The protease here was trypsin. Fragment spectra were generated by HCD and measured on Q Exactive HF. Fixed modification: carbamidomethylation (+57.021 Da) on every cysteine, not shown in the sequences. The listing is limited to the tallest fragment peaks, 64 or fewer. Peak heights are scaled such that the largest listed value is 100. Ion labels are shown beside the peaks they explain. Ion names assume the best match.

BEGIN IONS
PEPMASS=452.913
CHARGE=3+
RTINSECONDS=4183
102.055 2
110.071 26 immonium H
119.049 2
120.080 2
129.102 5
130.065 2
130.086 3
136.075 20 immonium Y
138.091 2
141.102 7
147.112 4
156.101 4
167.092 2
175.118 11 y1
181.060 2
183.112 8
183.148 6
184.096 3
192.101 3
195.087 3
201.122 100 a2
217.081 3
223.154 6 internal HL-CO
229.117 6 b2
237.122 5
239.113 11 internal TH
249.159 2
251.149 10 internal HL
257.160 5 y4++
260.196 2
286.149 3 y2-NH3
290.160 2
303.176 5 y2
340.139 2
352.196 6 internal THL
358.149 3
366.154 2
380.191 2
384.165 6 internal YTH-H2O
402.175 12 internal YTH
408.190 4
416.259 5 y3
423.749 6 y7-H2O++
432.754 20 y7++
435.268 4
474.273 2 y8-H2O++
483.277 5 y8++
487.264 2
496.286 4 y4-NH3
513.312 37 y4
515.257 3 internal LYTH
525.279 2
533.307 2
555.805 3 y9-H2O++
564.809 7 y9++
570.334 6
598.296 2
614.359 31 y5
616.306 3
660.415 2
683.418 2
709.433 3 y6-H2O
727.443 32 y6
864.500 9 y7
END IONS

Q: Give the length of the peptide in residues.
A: Length: 11 residues.

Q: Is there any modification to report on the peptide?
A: Negative.

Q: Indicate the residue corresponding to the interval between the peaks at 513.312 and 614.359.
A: The spacing of 101.047 matches threonine (T), whose residue mass is 101.048.

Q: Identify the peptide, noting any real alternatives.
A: DLYTHLTPIQR
Probability: 99%

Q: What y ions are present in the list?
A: y1, y2, y3, y4, y5, y6, y7, y8 and y9.

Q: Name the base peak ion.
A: The ion a2 accounts for m/z 201.122: the first 2 residues (DL), charge 1+, minus CO.